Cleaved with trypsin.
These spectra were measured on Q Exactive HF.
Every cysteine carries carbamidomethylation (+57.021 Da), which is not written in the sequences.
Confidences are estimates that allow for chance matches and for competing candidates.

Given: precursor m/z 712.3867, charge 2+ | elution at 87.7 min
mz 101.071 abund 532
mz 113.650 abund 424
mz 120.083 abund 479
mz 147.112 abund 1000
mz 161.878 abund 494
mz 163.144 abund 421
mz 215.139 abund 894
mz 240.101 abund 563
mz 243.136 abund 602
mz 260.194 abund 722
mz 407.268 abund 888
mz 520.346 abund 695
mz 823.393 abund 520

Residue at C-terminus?
K (lysine).

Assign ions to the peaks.
- y1 +K, 147.112
- y2 +L, 260.194
- y3 +F, 407.268
- y4 +L, 520.346
- b2 +IE, 243.136
- a2, 215.139
- Imm-Q, 101.071
- Imm-F, 120.083

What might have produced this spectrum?
  IEQM[Oxidation]SWLLFLK (prob. 99%)